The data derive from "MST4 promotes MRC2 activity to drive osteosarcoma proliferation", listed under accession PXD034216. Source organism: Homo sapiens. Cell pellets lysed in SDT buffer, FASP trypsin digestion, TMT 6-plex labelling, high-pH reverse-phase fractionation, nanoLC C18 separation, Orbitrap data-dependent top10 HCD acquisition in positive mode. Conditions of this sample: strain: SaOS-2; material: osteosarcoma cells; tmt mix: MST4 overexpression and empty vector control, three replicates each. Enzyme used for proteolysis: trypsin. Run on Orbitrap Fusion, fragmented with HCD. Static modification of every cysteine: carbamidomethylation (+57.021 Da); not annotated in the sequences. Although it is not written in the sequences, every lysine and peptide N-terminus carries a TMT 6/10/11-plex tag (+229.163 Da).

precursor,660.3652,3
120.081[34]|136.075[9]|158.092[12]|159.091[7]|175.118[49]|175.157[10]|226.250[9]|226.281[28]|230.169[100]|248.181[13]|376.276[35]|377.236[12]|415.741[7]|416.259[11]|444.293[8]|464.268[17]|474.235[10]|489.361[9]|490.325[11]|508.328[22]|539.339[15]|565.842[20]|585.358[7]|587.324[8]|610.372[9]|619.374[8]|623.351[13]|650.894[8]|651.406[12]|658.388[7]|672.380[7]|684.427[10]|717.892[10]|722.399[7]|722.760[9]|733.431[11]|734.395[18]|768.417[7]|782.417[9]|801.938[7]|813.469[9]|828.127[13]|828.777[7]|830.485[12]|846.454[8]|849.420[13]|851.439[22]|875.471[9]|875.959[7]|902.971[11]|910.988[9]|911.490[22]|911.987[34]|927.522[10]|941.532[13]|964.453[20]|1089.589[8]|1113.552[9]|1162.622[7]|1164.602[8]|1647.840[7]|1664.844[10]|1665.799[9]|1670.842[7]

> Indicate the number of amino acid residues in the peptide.
It contains 12 residues.

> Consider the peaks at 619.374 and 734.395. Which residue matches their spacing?
It works out to 115.021, which fits aspartate (D) (residue mass 115.027).

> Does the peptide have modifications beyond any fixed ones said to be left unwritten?
The answer is no.

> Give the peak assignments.
120.081: immonium F; 158.092: y(1)-NH3; 175.118: y(1); 230.169: tag ion; 377.236: b(1); 416.259: y(3); 490.325: b(2); 508.328: y(6)^2; 565.842: y(7)^2; 619.374: b(3); 623.351: y(8)^2; 658.388: y(5); 717.892: b(8)^2; 734.395: b(4); 782.417: b(9)^2; 801.938: y(11)^2; 846.454: b(10)^2; 849.420: b(5); 964.453: b(6)

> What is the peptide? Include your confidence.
{"FLEDDDKLEQIR": "99%"}

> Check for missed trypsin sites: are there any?
Cleavage did not occur after K7; the total is 1.

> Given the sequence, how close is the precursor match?
The calculated value is m/z 660.3665, and the resulting error is -2.0 ppm.

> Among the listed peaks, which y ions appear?
y1, y3, y5, y6, y7, y8 and y11.